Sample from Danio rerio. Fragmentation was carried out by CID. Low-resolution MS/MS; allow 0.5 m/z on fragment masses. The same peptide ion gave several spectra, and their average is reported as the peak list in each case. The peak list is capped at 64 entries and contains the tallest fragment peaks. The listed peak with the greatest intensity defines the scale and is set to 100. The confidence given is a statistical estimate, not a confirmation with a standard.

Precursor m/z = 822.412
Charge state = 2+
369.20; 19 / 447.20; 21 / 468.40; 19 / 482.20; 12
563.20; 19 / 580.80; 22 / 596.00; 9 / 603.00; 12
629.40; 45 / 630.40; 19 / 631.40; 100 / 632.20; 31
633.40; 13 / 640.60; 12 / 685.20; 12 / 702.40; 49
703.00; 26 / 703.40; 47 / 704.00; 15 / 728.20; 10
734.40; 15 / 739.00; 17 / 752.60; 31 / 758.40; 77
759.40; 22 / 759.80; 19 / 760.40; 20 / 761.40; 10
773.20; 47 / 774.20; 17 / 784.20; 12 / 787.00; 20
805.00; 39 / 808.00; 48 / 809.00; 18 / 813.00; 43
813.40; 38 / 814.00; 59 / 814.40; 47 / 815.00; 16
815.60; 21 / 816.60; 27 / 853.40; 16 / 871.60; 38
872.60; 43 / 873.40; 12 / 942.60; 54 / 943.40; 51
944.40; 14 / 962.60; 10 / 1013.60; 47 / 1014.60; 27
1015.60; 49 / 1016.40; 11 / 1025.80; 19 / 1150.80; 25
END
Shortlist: {"Q(pyro)ELNYAALEFLHGR": "firm"}
PTMs: cyclisation to pyroglutamate on Q1
Bonds covered: 7 of 13
Residues the ladder does not order: Q1-N4, F10-L11, H12-R14
Explained peaks: y3 at 369.20, b4 at 468.40, y5 at 629.40, y5 13C at 630.40, b5 at 631.40, b6 at 702.40, y6 at 758.40, y6 13C at 759.40, precursor-H2O++ at 813.40, y7 at 871.60, y8 at 942.60, y9 at 1013.60, y9 13C at 1014.60, b9 at 1015.60, b9 13C at 1016.40